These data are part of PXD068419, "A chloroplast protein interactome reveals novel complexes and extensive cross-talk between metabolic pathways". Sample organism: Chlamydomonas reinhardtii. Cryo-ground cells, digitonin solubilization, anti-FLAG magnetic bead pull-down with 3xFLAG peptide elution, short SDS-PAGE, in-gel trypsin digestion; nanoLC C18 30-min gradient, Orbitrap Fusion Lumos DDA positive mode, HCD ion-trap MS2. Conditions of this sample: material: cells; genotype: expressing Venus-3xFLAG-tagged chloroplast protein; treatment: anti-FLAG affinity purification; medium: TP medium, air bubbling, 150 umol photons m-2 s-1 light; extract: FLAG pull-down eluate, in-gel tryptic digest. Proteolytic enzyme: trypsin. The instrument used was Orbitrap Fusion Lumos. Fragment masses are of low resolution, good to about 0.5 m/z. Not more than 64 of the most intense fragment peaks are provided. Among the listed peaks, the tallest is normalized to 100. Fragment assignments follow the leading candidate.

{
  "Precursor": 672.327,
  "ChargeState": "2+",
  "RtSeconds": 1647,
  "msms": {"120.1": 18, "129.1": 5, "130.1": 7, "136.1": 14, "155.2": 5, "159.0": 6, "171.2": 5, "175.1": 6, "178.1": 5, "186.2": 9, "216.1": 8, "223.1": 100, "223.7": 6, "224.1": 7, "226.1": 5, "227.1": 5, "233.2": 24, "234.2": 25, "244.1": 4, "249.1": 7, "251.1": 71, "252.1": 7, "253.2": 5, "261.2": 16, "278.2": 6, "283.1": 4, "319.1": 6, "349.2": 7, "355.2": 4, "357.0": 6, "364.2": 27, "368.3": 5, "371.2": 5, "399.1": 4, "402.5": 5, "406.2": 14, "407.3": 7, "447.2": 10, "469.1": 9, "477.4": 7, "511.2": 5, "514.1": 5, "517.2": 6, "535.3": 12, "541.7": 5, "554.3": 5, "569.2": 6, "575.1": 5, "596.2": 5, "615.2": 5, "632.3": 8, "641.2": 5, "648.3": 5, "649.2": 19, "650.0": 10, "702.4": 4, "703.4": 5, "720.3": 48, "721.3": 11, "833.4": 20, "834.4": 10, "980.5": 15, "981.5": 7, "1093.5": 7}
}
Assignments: 120.1 imm F; 129.1 y1-18; 130.1 y1-17; 136.1 imm Y; 216.1 y2-18; 223.1 a2; 233.2 b2-18; 234.2 y2; 251.1 b2; 349.2 y3; 364.2 b3; 406.2 y4; 511.2 b4; 517.2 y5-18; 535.3 y5; 632.3 y6-17; 649.2 y6; 702.4 y7-18; 703.4 y7-17; 720.3 y7; 721.3 y7 iso1; 833.4 y8; 834.4 y8 iso1; 980.5 y9; 981.5 y9 iso1
Candidate: SYLFIANEGDSK (0.99)
PTMs: none; Theoretical neutral mass: 1342.6405 Da; Backbone bonds with an ion: 9 of 11; Order taken from the database: S1-Y2, S11-K12